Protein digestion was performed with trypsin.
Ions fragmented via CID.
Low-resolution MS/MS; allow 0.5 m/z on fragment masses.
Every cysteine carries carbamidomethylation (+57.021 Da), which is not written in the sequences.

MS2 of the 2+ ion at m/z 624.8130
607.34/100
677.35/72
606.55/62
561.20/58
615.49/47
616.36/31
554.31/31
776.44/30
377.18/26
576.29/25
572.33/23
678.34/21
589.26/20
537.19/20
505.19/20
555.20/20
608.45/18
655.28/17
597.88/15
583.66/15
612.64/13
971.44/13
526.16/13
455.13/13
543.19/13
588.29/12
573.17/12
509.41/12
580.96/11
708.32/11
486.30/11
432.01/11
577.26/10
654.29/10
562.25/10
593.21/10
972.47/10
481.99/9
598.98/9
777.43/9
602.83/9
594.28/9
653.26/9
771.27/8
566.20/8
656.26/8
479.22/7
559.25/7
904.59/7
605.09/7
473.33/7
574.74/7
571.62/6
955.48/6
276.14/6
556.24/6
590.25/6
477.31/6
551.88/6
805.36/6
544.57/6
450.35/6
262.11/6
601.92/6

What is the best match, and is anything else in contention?
ETNQVTAQTTR
P(correct): 0.99

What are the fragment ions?
677.35 y6, 615.49 prec-H2O^2+, 554.31 b5-H2O, 776.44 y7, 377.18 y3, 576.29 y5, 572.33 b5, 678.34 y6 iso1, 505.19 y4, 655.28 b6-H2O, 455.13 b4-H2O, 577.26 y5 iso1, 777.43 y7 iso1, 559.25 y5-NH3, 904.59 y8, 473.33 b4, 955.48 b9-H2O, 276.14 y2

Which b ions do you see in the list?
b4 and b5.